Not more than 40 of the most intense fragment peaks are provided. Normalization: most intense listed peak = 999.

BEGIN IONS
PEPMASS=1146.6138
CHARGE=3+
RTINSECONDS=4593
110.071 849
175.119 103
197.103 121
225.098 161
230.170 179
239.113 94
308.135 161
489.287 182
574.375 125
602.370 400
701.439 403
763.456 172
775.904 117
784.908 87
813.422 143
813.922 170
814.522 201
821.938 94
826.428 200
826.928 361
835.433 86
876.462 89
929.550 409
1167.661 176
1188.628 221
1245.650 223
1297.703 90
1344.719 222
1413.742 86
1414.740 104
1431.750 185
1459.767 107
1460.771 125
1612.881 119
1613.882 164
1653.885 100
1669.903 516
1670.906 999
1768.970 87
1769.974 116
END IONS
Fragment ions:
  175.119 y1 +R
  763.456 y6
  1167.661 y10
  1459.767 y12 +YE
  1669.903 y14 +PI
  1768.970 y15 +V
  489.287 b3 +[TMT6plex]-TTG
  602.370 b4 +I
  701.439 b5 +V
  814.522 b6 +L
  929.550 b7 +D
  1188.628 b10 +SGD
  1245.650 b11 +G
  1344.719 b12 +V
  1431.750 b13 +S
  784.908 b14²⁺ +H
  835.433 b15²⁺ +T
  1413.742 b13-H2O
  775.904 b14-H2O²⁺
  826.428 b15-H2O²⁺
  574.375 a4
  197.103 internal SH-CO
  225.098 internal SH
  239.113 internal HT
  110.071 immonium H
  230.170 intact tag
  826.928 b15-H2O²⁺ isotope
  1414.740 b13-H2O isotope
  1460.771 y12 isotope
  1670.906 y14 isotope
  1769.974 y15 isotope
Possible sequences: {"[TMT6plex]-TTGIVLDSGDGVSHTVPIYEGYALPH[Carbamidomethyl]AILR": "70%"}

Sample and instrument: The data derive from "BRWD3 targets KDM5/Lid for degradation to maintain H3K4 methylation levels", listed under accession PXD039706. Species: Drosophila melanogaster. Recorded for this sample: material: embryos; time: 18-24 h after egg laying; extract: anti-HA immunoprecipitation; mixed conditions: BRWD3-HA IP and Oregon-R control IP, 3 replicates each. Protein cleavage by trypsin. Note that the data were acquired on Orbitrap Fusion with HCD fragmentation.